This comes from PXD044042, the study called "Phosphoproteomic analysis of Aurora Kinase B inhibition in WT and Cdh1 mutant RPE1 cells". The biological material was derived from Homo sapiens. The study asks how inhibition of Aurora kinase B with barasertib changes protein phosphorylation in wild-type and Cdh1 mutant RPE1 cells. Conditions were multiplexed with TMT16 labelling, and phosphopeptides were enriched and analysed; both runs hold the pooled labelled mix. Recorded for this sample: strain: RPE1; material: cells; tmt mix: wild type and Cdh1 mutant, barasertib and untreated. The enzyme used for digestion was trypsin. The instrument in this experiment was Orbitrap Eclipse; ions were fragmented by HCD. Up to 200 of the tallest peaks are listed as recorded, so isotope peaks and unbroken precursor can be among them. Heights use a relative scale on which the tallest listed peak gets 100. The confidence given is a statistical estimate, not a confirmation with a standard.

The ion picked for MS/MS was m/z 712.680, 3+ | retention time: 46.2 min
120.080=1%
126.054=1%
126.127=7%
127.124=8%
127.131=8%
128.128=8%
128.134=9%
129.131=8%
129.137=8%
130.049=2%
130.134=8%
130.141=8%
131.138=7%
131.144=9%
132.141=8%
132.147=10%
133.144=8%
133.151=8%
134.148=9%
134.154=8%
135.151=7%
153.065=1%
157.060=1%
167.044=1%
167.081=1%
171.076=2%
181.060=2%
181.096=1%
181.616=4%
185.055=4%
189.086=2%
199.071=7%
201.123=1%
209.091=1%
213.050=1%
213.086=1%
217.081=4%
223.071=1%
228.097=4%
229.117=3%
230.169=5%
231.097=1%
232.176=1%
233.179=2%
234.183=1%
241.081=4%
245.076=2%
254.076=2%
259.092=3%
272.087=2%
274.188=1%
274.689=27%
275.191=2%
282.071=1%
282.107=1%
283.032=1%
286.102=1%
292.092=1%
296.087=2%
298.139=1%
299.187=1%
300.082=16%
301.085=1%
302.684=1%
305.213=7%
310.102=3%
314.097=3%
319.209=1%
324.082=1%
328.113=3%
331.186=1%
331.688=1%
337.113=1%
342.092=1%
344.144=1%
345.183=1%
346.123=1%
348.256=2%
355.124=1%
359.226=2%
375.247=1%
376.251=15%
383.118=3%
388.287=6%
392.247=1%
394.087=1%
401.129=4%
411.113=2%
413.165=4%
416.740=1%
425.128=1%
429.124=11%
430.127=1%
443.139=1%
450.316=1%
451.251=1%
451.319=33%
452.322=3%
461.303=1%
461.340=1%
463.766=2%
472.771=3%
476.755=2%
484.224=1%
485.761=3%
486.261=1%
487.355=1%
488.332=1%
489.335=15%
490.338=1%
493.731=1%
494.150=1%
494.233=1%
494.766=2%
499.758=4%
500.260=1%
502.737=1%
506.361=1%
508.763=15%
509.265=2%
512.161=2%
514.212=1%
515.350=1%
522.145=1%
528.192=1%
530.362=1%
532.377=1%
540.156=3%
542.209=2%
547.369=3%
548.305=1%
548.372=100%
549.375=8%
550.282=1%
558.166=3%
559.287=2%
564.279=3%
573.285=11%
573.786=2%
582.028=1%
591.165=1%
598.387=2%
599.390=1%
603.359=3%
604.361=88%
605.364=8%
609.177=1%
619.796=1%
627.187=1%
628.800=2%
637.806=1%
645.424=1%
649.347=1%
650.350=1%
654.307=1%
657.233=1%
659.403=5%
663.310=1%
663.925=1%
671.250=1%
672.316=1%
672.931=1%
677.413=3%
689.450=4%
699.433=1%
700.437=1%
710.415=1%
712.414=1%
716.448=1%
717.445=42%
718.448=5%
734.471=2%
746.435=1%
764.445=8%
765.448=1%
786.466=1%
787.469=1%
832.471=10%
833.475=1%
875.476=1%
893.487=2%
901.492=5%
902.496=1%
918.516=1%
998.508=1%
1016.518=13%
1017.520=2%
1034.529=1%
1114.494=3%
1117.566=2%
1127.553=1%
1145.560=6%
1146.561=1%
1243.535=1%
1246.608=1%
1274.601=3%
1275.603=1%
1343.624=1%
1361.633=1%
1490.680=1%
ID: (+304.21)-ALDIDS(+79.97)DEESEPK(+304.21), confident, 99%
Modified residues: a TMTpro tag on the N-terminus, phosphorylation on S6 and a TMTpro tag on K13
Chemical formula: C75[13C]14H145N16[15N]4O37P
Bonds covered: 11 of 12
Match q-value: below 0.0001
From protein: Rho guanine nucleotide exchange factor 26 (ARHGEF26, Q96DR7)
Residues: 387-399
Organism: Homo sapiens
Precursor neutral mass: 2135.018 Da
Residues whose order the peaks leave open: S6-D7
Peak identities:
| m/z | ion |
|---|---|
| 126.127 | reporter |
| 127.124 | reporter |
| 127.131 | reporter |
| 128.128 | reporter |
| 128.134 | reporter |
| 129.131 | reporter |
| 129.137 | reporter |
| 130.134 | reporter |
| 130.141 | reporter |
| 131.138 | reporter |
| 131.144 | reporter |
| 132.141 | reporter |
| 132.147 | reporter |
| 133.144 | reporter |
| 133.151 | reporter |
| 134.148 | reporter |
| 134.154 | reporter |
| 135.151 | reporter |
| 189.086 | int. ES-CO |
| 199.071 | int. ES-H2O |
| 201.123 | int. LD-CO |
| 217.081 | int. ES |
| 229.117 | int. LD |
| 231.097 | int. EE-CO |
| 241.081 | int. EE-H2O |
| 245.076 | int. DE |
| 259.092 | int. EE |
| 274.689 | y2++ |
| 275.191 | y2++ isotope |
| 283.032 | int. DS(+79.97) |
| 305.213 | cleaved tag |
| 328.113 | int. EES-H2O |
| 344.144 | int. DID |
| 346.123 | int. EES |
| 348.256 | a1 |
| 376.251 | b1 |
| 451.319 | y1 |
| 452.322 | y1 isotope |
| 461.340 | a2 |
| 489.335 | b2 |
| 490.338 | b2 isotope |
| 530.362 | y2-H2O |
| 548.372 | y2 |
| 549.375 | y2 isotope |
| 604.361 | b3 |
| 605.364 | b3 isotope |
| 659.403 | y3-H2O |
| 677.413 | y3 |
| 689.450 | a4 |
| 699.433 | b4-H2O |
| 700.437 | b4-H2O isotope |
| 717.445 | b4 |
| 718.448 | b4 isotope |
| 746.435 | y4-H2O |
| 764.445 | y4 |
| 765.448 | y4 isotope |
| 832.471 | b5 |
| 833.475 | b5 isotope |
| 875.476 | y5-H2O |
| 893.487 | y5 |
| 901.492 | b6-H3PO4 |
| 902.496 | b6-H3PO4 isotope |
| 1016.518 | b7-H3PO4 |
| 1017.520 | b7-H3PO4 isotope |
| 1114.494 | b7 |
| 1145.560 | b8-H3PO4 |
| 1146.561 | b8-H3PO4 isotope |
| 1243.535 | b8 |
| 1274.601 | b9-H3PO4 |
| 1275.603 | b9-H3PO4 isotope |
| 1361.633 | b10-H3PO4 |
| 1490.680 | b11-H3PO4 |